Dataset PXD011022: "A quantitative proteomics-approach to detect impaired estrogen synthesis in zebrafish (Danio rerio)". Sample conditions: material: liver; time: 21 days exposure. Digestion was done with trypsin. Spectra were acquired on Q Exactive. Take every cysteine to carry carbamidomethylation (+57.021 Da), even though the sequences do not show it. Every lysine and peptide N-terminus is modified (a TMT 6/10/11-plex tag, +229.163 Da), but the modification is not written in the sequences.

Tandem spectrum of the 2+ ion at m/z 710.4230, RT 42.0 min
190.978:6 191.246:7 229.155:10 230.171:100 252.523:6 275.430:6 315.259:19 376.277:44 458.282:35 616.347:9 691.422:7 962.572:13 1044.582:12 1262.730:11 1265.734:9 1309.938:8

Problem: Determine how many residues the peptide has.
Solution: 9 residues long.

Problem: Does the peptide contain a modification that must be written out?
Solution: Negative.

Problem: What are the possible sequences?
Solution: LDTGISLDK
Certainty: 0.99

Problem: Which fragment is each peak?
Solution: 230.171 tag ion; 315.259 a1; 376.277 y1; 458.282 b2; 616.347 b4; 691.422 y4; 962.572 y7; 1044.582 b8

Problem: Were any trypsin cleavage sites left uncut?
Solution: It has none.

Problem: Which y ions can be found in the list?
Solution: y1, y4 and y7.

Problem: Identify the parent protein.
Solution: Pyruvate carboxylase (pcxb, F1QYZ6), residues 824 to 832.